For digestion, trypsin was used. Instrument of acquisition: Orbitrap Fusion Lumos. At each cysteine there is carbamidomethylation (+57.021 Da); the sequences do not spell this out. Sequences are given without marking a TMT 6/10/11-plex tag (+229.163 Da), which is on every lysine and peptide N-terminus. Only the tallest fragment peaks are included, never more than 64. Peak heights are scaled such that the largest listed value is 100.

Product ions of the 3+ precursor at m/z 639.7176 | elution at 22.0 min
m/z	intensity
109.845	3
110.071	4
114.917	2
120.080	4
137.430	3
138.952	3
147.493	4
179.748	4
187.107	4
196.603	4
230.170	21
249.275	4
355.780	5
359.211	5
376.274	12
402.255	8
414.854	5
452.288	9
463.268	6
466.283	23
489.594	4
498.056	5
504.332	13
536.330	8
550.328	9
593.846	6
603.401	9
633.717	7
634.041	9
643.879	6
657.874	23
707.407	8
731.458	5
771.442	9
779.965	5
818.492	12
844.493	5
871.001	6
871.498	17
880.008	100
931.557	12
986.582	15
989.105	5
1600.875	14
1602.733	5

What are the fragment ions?
376.274 is y1, 504.332 is y2, 603.401 is y3, 731.458 is y4, 818.492 is y5, 986.582 is y7, 779.965 is y10++, 359.211 is b1, 402.255 is b3++, 931.557 is b4, 466.283 is b4++, 550.328 is b6++, 593.846 is b7++, 657.874 is b8++, 707.407 is b9++, 771.442 is b10++, 633.717 is precursor-H2O+++, 634.041 is precursor-NH3+++, 230.170 is tag ion

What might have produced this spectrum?
ESKQPASQVQK 99%

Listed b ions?
b1, b3, b4, b6, b7, b8, b9 and b10.

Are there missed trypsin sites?
1 in total, after K3.

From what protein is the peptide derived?
MICOS complex subunit MIC60 (IMMT, A0ABI7VZU1), residues 120 to 130.